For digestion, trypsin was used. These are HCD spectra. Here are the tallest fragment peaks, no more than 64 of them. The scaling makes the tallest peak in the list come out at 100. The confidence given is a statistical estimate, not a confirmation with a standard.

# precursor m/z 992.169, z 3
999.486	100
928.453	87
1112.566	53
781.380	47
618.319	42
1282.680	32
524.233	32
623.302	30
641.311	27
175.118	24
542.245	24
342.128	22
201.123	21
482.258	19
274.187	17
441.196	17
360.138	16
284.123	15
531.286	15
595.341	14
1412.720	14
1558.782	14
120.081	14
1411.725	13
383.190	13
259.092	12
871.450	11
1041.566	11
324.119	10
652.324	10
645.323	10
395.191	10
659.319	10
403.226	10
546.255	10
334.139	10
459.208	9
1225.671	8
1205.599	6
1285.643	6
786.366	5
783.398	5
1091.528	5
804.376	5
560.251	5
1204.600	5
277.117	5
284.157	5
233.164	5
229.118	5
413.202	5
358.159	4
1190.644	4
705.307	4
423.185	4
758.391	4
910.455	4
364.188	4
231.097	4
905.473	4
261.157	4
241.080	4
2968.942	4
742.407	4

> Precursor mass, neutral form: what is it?
It comes to 2973.485 Da, via (m/z − 1.00728) × 3.

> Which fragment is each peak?
y1 +R (175.118), y2 +V (274.187), y3 +E (403.226), y4 +Q (531.286), y5 +S (618.319), y6 +Y (781.380), y7 +F (928.453), y8 +A (999.486), y9 +L (1112.566), y11 +GI (1282.680), y12 +E (1411.725), y13 +F (1558.782), b2 +EE (259.092), b3 +T (360.138), b4 +V (459.208), b5 +T (560.251), b6 +V (659.319), b2-H2O (241.080), b3-H2O (342.128), b4-H2O (441.196), b5-H2O (542.245), b6-H2O (641.311), b7-H2O (804.376), a2 (231.097), int. TV (201.123), int. EV (229.118), int. LF-CO (233.164), int. LF (261.157), int. FE (277.117), int. PAD (284.123), int. FEG (334.139), int. TVY (364.188), int. PADV (383.190), int. PADVV (482.258), int. PADVVL (595.341), immonium F (120.081), y12 M+1 (1412.720)

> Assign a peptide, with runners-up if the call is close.
EETVTVYPADVVLFEGILAFYSQEVR
Estimated probability: 99%

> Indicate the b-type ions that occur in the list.
b2, b3, b4, b5 and b6.

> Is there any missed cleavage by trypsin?
No missed sites.

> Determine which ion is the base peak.
The ion observed at m/z 999.486 is y8. It represents the last 8 residues (AFYSQEVR), charge 1+.

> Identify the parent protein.
Uridine-cytidine kinase 2 (UCK2, Q9BZX2), residues 121 to 146.